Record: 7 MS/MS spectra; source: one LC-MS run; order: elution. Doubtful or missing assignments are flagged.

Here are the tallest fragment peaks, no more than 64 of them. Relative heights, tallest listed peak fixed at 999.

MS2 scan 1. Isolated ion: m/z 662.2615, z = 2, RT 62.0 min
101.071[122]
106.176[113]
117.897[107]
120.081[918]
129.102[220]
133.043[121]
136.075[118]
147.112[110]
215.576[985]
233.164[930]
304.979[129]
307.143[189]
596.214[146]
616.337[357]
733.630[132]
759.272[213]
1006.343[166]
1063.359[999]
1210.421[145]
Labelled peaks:
Imm-F 120.081
y1-H2O+ 129.102
Imm-C(cam) 133.043
Imm-Y 136.075
y1+ 147.112
a2+ 233.164
y2+ 307.143
y4+ 596.214
y5+ 759.272
y7+ 1006.343
y8+ 1063.359
y9+ 1210.421
ID: LFGSC(cam)YC(cam)EC(cam)K 0.99
Modifications: carbamidomethylation on C5, carbamidomethylation on C7 and carbamidomethylation on C9
Calculated mass: 1322.5094 Da
Intensity explained: 69%
Bonds covered: 7 of 9

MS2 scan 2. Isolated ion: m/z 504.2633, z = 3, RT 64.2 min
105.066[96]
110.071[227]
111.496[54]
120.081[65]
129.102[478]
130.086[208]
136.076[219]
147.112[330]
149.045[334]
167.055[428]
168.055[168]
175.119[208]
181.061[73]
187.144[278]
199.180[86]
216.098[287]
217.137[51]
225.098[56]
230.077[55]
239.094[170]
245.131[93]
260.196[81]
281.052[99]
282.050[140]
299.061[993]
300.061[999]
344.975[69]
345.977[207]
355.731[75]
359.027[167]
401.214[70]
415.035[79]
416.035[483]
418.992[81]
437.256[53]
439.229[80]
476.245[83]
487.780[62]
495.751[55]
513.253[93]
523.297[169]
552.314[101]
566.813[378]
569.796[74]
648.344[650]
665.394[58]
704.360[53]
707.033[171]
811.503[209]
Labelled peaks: none
ID: no peptide assigned

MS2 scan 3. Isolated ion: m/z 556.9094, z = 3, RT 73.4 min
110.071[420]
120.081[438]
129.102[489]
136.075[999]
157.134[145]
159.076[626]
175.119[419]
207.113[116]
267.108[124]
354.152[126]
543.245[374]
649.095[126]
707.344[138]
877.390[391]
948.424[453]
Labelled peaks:
Imm-H 110.071
Imm-F 120.081
Imm-Y 136.075
a2+ 159.076
y1+ 175.119
y9++ 543.245
y7+ 877.390
y8+ 948.424
ID: DAYSFHATEEDLDR 0.90
Modifications: none
Calculated mass: 1667.7063 Da
Intensity explained: 77%
Bonds covered: 4 of 13

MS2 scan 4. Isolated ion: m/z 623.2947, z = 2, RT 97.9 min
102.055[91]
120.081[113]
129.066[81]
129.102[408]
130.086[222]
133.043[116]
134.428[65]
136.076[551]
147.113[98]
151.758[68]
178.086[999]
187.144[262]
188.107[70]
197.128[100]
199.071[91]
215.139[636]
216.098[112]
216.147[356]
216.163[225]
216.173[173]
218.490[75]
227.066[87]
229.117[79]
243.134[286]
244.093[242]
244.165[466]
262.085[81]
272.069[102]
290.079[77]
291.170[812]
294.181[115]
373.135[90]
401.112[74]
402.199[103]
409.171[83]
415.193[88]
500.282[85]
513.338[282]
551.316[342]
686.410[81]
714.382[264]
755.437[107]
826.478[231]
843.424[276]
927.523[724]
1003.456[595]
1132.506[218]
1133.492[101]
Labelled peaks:
Imm-E 102.055
Imm-F 120.081
y1-H2O+ 129.102
y1-NH3+ 130.086
Imm-C(cam) 133.043
Imm-Y 136.076
y1+ 147.113
a2+ 215.139
b2+ 243.134
y2+ 294.181
y5+ 551.316
y6+ 714.382
y7+ 843.424
y8+ 1003.456
y9+ 1132.506
ID: IEC(cam)EYGSLFK 0.99
Modifications: carbamidomethylation on C3
Calculated mass: 1244.5747 Da
Intensity explained: 39%
Bonds covered: 7 of 9

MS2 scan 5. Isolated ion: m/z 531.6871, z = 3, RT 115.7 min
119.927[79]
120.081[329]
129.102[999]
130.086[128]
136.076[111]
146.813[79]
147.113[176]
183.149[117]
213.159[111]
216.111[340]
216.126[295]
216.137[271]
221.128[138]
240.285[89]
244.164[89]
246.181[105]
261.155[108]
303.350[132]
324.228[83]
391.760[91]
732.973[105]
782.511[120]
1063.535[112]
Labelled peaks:
y1-H2O+ 129.102
y1-NH3+ 130.086
y1+ 147.113
y2+ 261.155
y7++ 391.760
y14++ 732.973
y7+ 782.511
ID: KALSLGLKPILVVNK 0.90
Modifications: none
Calculated mass: 1592.0389 Da
Intensity explained: 41%
Bonds covered: 4 of 14

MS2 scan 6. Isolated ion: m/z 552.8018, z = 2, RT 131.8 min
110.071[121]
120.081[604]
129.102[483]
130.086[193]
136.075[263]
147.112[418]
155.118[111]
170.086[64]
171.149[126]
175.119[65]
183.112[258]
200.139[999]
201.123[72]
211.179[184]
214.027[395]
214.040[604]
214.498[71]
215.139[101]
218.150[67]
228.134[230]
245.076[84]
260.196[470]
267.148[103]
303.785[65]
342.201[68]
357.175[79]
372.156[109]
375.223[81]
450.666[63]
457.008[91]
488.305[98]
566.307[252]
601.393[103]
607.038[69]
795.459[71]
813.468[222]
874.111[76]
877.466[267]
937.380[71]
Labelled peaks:
y1-H2O+ 129.102
y1-NH3+ 130.086
y1+ 147.112
a2+ 200.139
b2+ 228.134
y2+ 260.196
LLD internal 342.201
b3+ 357.175
y3+ 375.223
y4+ 488.305
y5+ 601.393
y7-CH4SO+ 813.468
y7+ 877.466
ID: NLEM(ox)LLDIK 0.99
Modifications: oxidation on M4
Calculated mass: 1103.5896 Da
Intensity explained: 47%
Bonds covered: 7 of 8

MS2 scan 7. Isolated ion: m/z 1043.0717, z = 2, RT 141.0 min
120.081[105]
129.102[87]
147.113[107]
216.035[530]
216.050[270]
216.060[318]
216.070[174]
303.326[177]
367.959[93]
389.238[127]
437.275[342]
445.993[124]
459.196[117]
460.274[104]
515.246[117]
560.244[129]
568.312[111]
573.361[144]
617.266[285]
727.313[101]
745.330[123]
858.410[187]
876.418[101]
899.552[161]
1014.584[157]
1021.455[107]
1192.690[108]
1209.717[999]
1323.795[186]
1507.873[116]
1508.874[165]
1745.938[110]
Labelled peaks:
Imm-F 120.081
y1-H2O+ 129.102
y1+ 147.113
y3+ 389.238
b6-H2O+ 459.196
y4+ 460.274
b7-H2O+ 560.244
y5+ 573.361
b8-H2O+ 617.266
b10-H2O+ 745.330
b11-H2O+ 858.410
b11+ 876.418
y9+ 899.552
y12-NH3+ 1192.690
y12+ 1209.717
y16+ 1507.873
y16+ M+1 1508.874
ID: GAGSGFTGGALPVNGGIVLALEK 0.90
Modifications: none
Calculated mass: 2084.1266 Da
Intensity explained: 52%
Bonds covered: 7 of 22

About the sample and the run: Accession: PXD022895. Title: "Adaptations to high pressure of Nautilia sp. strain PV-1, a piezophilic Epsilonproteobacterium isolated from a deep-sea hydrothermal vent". The sample comes from Nautilia sp. PV-1. Conditions of this sample: strain: PV-1; material: cells; genome: NZ_CP026530. Proteolytic enzyme: trypsin. Mass spectrometer: Q Exactive HF.